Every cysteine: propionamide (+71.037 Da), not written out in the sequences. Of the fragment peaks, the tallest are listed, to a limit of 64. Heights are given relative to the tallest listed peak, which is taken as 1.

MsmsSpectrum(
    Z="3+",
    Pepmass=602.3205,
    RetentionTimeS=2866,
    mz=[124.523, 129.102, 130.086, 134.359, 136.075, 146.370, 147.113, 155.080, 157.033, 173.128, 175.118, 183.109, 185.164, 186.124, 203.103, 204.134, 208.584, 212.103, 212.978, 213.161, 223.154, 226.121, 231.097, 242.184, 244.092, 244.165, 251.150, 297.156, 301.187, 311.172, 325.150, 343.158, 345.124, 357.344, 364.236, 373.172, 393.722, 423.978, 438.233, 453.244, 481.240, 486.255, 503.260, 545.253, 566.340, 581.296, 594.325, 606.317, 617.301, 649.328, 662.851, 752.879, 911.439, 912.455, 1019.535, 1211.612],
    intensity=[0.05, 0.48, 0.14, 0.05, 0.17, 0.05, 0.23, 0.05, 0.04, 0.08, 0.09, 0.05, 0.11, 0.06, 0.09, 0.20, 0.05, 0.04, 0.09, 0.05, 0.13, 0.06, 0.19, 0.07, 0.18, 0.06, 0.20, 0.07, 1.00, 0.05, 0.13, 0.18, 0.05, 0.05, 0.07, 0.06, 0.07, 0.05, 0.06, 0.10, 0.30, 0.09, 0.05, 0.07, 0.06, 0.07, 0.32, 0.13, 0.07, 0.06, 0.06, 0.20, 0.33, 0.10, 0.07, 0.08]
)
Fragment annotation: 147.11: y1, 204.13: y2, 301.19: y3, 545.25: y5, 393.72: y7++, 606.32: y11++, 231.10: b2, 481.24: b4, 594.33: b5, 752.88: b13++, 129.10: y1-H2O, 130.09: y1-NH3, 186.12: y2-H2O, 203.10: a2, 453.24: a4, 155.08: int. PG, 212.10: int. PN, 223.15: int. LH-CO, 242.18: int. LK, 251.15: int. LH, 311.17: int. PNV, 364.24: int. LHI, 373.17: int. KED, 486.26: int. DLKE
Assignment: TELHIPNVDLKEDPGK [99%]
Modified residues: none | Monoisotopic mass: 1803.9367 Da | Precursor mass error: +1.7 ppm | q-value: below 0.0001 | Protein: Basigin (BSG, A0AAA9SSZ2) | Organism: Bos taurus | Neutral mass: 1803.940 Da

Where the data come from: organism=Bos taurus. Experimental condition: strain: German Holstein; material: kidney cortex and medulla; medium: total mixed ration, 15% crude protein. The peptides result from digestion with trypsin. Spectra from Q Exactive HF.